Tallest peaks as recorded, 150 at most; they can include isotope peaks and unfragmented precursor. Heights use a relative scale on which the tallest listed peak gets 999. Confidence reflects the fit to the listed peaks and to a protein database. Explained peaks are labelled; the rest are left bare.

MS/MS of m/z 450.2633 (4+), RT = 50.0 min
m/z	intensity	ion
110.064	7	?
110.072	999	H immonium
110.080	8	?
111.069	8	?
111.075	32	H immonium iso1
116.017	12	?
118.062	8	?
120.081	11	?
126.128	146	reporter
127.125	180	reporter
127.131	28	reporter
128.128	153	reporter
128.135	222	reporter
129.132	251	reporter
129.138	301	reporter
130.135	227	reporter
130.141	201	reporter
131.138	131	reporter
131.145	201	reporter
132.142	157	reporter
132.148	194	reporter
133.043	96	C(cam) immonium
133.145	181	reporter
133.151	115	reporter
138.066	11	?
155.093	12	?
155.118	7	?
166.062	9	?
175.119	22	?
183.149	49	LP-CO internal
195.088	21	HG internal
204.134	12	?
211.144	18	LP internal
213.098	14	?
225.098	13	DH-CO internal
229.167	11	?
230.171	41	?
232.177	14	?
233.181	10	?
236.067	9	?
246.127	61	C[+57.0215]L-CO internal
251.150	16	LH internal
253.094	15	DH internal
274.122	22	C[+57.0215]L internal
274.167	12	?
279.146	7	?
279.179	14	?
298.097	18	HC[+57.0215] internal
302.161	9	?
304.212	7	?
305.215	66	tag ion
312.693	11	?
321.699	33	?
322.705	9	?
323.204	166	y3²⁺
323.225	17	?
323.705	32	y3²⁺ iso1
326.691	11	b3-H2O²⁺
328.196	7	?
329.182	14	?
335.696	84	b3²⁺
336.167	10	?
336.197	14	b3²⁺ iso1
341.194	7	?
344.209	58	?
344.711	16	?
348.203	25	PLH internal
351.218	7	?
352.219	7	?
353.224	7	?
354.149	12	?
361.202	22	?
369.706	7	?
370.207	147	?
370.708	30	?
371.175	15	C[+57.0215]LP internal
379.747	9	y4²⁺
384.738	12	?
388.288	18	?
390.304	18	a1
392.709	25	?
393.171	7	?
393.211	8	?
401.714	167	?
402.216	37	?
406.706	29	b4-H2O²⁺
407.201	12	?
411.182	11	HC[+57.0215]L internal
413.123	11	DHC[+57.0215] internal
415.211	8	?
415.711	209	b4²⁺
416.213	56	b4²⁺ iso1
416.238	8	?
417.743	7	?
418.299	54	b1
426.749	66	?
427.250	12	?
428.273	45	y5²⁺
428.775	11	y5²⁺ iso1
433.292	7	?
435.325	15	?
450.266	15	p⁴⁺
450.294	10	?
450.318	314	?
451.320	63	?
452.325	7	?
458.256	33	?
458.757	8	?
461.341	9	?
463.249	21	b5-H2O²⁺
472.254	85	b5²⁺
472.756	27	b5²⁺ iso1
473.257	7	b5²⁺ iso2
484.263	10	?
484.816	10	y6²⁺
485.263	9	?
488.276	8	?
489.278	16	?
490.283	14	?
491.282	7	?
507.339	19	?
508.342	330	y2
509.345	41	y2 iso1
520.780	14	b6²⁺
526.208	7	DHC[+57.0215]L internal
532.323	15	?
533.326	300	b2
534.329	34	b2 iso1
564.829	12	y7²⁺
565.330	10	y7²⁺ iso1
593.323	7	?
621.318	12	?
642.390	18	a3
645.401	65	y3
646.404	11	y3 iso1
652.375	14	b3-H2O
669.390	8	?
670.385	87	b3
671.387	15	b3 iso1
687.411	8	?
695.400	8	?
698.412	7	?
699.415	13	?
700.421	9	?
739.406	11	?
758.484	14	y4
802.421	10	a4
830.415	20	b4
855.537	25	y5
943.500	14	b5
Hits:
1) [+304.2071]-LDHC[+57.0215]LPLHGK[+304.2071] [near certain, 99%]
Mass error: +1.4 ppm; Cleavages seen: 8 of 9; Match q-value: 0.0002; From protein: Synaptotagmin-like protein 4 (SYTL4, Q96C24); Location: 474-483; Taxon: Homo sapiens; Precursor neutral mass: 1797.024 Da; Residues the ladder does not order: G9-K10

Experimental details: Cells lysed in strong lysis buffer, trypsin digestion, TMT labelling, glycopeptide enrichment with phenylboronic acid beads (glyco proteome), off-line pre-fractionation, nano-LC-MS/MS on Orbitrap (Q Exactive Plus / Exploris 480). Conditions of this sample: organism: Homo sapiens; influenza A virus; strain: A549; material: cells; fraction: F14. Protease used: trypsin. The experiment used HCD for fragmentation.